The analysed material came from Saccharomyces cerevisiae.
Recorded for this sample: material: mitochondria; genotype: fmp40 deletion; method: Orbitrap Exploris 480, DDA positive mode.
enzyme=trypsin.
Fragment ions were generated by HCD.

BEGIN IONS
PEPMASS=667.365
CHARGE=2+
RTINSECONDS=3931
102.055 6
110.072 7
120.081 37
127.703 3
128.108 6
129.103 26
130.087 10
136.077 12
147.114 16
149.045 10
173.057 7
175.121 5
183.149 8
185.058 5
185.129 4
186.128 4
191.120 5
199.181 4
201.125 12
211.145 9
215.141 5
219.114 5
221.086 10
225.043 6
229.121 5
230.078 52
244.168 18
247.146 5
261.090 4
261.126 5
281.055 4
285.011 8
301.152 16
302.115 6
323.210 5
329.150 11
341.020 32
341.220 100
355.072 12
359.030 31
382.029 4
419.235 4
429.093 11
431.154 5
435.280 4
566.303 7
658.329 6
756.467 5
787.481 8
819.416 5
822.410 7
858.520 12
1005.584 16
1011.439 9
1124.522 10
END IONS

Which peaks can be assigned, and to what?
| m/z | ion |
|---|---|
| 120.081 | imm. F |
| 129.103 | y1-18 |
| 130.087 | y1-17 |
| 147.114 | y1 |
| 173.057 | b2 |
| 191.120 | internal-FA-28 |
| 219.114 | internal-FA |
| 230.078 | b3 |
| 244.168 | y2 |
| 247.146 | internal-VF |
| 301.152 | a4 |
| 323.210 | y3-18 |
| 329.150 | b4 |
| 341.220 | y3 |
| 419.235 | internal-VFAT |
| 787.481 | y7 |
| 858.520 | y8 |
| 1005.584 | y9 |

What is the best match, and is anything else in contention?
* DGGVFATFVVPPK, probability 99%

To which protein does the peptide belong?
Mitochondrial escape protein 2 (YME2, P32843), residues 137 to 149.

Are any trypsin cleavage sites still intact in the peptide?
The peptide contains none.